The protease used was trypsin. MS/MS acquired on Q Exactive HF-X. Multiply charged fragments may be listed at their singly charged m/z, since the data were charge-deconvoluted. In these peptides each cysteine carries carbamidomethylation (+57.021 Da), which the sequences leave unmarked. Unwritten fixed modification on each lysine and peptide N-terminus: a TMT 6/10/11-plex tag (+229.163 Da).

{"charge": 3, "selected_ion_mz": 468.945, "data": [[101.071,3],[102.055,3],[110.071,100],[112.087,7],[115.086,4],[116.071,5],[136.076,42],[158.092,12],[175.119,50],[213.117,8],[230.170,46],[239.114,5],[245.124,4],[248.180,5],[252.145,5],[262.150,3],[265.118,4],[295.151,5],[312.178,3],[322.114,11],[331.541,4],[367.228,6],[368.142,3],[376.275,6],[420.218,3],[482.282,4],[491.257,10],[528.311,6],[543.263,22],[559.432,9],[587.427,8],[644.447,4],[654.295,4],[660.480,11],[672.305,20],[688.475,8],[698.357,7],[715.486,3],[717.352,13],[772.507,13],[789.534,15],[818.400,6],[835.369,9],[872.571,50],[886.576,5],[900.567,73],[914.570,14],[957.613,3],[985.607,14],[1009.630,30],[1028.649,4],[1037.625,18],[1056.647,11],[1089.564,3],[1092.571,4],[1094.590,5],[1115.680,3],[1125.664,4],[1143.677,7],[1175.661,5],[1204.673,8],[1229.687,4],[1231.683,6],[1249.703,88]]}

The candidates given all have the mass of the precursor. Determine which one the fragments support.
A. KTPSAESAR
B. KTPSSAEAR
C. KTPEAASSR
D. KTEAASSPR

Answer: C (KTPEAASSR).

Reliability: 0.99
Assignments: 175.12 y1, 262.15 y2, 420.22 y4, 491.26 y5, 717.35 y7, 818.40 y8, 587.43 b1, 688.48 b2, 914.57 b4, 985.61 b5, 1056.65 b6, 1143.68 b7, 158.09 y1-NH3, 245.12 y2-NH3, 1125.66 b7-H2O, 559.43 a1, 660.48 a2, 886.58 a4, 957.61 a5, 1028.65 a6, 1115.68 a7, 102.06 imm. E, 112.09 imm. R-NH3, 230.17 cleaved tag